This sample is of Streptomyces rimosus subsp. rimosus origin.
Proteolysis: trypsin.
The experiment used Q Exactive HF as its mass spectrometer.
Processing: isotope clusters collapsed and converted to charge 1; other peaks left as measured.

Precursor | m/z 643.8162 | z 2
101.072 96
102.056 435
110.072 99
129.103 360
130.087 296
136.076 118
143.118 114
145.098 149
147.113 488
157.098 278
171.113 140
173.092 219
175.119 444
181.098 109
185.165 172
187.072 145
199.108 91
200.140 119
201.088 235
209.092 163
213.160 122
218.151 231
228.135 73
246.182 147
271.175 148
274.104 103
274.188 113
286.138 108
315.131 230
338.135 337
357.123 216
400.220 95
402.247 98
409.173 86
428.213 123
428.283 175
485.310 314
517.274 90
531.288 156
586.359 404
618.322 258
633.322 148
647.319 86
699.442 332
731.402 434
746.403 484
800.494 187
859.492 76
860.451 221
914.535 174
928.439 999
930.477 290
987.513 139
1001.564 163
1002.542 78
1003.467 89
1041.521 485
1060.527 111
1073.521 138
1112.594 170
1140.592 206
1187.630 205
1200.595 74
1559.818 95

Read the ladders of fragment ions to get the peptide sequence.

Precursor neutral mass is 1285.618 Da (m/z 643.8162, charge state 2+).

For the y series, read from the C-terminus and start from water plus a proton (19.018):
y1 175.119: +156.101 = R
y2 274.188: +99.069 = V
y3 402.247: +128.059 = Q
y4 517.274: +115.027 = D
y5 618.322: +101.048 = T
y6 731.402: +113.080 = L/I
y7 860.451: +129.049 = E
y9 1060.527: +200.076 = possibly A + E
From the final y ion to the whole peptide (MH+): 226.10 = possibly E + P

Putting the steps together: [226.10][200.076]ELTDQVR. This is not a full sequence. I and L are not distinguished.

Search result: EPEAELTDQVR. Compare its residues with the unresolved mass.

226.10 Da is EP, whose residues add up to 226.095.
200.076 Da is EA, whose residues add up to 200.080.
Calculated mass 1285.615 Da; observed 1285.618 Da.

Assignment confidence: very high
Annotation:
- imm. Q, 101.072
- a1, 102.056
- y1, 175.119
- a2, 199.108
- b2-H2O, 209.092
- y2, 274.188
- b3-H2O, 338.135
- y3, 402.247
- b4-H2O, 409.173
- y4, 517.274
- y5, 618.322
- y6, 731.402
- y7, 860.451
- y9, 1060.527